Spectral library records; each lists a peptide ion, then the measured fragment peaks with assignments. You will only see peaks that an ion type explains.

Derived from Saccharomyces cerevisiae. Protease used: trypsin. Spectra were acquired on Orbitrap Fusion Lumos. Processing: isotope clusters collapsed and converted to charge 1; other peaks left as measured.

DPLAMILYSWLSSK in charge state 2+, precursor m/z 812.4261
213.088: 43 b2
326.171: 77 b3
397.209: 81 b4
528.250: 41 b5
707.374: 31 y6
870.436: 86 y7
983.520: 96 y8
1096.604: 87 y9
1227.643: 100 y10
1298.681: 69 y11
Confidence in the match: firm

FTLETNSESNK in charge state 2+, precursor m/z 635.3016
187.144: 18 int TL-CO
197.128: 4 int TL-H2O
202.082: 3 int NS
215.139: 21 int TL
221.128: 56 a2
231.113: 28 b2-H2O
243.134: 13 int LE
249.123: 31 b2
261.157: 7 y2
344.197: 18 b3-H2O
348.188: 22 y3
432.172: 3 int ETNS
477.230: 8 y4
502.239: 4 y9-H2O^2+
564.264: 13 y5
626.786: 6 prec-NH3^2+
678.306: 22 y6
761.349: 6 y7-H2O
762.331: 5 y7-NH3
779.354: 76 y7
890.387: 18 y8-H2O
891.377: 8 y8-NH3
908.397: 81 y8
1003.474: 10 y9-H2O
1004.456: 8 y9-NH3
1021.480: 100 y9
1122.528: 25 y10
Confidence in the match: firm

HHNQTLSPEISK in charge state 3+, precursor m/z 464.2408
185.092: 5 int SP
195.088: 8 b3^2+
199.108: 6 int PE-CO
201.124: 5 int LS
216.134: 4 y2-H2O
227.103: 25 int PE
234.145: 21 y2
275.125: 36 b2
296.125: 3 int SPE-H2O
314.136: 27 int SPE
340.187: 15 int PEI
347.230: 26 y3
371.159: 21 b3-H2O
389.168: 10 b3
399.225: 9 int TLSP
427.219: 19 int LSPE
458.262: 5 y4-H2O
476.273: 12 y4
517.227: 57 b4
555.315: 3 y5-H2O
573.325: 100 y5
590.279: 9 a5
600.264: 88 b5-H2O
618.275: 58 b5
642.349: 5 y6-H2O
660.358: 89 y6
731.361: 5 b6
773.442: 34 y7
800.379: 9 b7-H2O
818.388: 3 b7
874.489: 10 y8
Confidence in the match: firm